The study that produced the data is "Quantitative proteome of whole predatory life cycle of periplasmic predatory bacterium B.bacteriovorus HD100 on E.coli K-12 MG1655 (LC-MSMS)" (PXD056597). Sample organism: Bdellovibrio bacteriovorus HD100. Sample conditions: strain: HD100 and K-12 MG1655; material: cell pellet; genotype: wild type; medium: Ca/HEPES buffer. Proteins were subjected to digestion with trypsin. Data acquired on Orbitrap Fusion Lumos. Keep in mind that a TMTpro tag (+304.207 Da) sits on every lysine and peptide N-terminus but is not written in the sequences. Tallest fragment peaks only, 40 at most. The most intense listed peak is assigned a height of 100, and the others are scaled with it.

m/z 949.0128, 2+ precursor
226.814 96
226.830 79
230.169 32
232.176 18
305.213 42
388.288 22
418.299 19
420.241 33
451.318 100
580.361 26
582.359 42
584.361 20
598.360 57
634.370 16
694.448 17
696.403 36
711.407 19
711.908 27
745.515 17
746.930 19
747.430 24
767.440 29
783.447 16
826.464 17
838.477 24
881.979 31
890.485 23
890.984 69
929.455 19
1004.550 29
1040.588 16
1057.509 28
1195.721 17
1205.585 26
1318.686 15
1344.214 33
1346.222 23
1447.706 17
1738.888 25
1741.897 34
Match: DGSYTTQFIEK
Certainty: very high, 99%
Close rivals: n/a
Modifications: only the fixed ones; Elemental formula: C73[13C]14H135N15[15N]4O27; Calculated mass: 1896.0126 Da; Backbone bonds with an ion: 5 of 10; Observed mass: 1896.011 Da
Peak labels: 451.318 [y1+], 580.361 [y2+], 420.241 [b1+], 929.455 [b6+], 1057.509 [b7+], 305.213 [cleaved tag]
Probable second peptide in the scan: LSEKEPEAASELNAANMK/3 at m/z 948.86, with 582.359 [y2+], 634.370 [b3+], 696.403 [y3+], 767.440 [y4+], 838.477 [y5+], 1195.721 [b5+]